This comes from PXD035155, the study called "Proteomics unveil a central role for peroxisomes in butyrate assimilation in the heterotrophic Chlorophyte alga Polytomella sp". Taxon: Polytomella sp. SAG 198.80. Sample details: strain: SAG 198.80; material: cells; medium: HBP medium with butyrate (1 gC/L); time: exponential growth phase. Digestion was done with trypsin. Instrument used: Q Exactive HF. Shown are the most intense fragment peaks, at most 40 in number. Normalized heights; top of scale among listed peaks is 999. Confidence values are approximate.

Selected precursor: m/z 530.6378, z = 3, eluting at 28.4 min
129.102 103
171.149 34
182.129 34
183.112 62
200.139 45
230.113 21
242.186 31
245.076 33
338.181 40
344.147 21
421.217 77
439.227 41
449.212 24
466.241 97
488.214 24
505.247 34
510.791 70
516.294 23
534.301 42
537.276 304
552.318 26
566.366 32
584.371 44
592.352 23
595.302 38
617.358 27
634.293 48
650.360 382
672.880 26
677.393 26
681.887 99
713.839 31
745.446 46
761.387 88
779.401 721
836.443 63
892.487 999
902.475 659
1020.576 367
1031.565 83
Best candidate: QVAGTLKLELAQYR
Est. probability: 99%
Modifications: none | Mass error: -1.3 ppm | Explained intensity: 68% | Bonds covered: 8 of 13 | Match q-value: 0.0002 | Neutral mass: 1588.892 Da
Explained peaks:
129.102 103 ?
171.149 34 ?
182.129 34 ?
183.112 62 ?
200.139 45 a2
230.113 21 internal AGT
242.186 31 internal LK
245.076 33 ?
338.181 40 y2
344.147 21 ?
421.217 77 ?
439.227 41 b5-H2O
449.212 24 y3-NH3
466.241 97 y3
488.214 24 ?
505.247 34 ?
510.791 70 y8²⁺
516.294 23 ?
534.301 42 ?
537.276 304 y4
552.318 26 b6-H2O
566.366 32 ?
584.371 44 ?
592.352 23 ?
595.302 38 ?
617.358 27 ?
634.293 48 ?
650.360 382 y5
672.880 26 y12-H2O²⁺
677.393 26 ?
681.887 99 y12²⁺
713.839 31 ?
745.446 46 ?
761.387 88 y6-H2O
779.401 721 y6
836.443 63 ?
892.487 999 y7
902.475 659 ?
1020.576 367 y8
1031.565 83 ?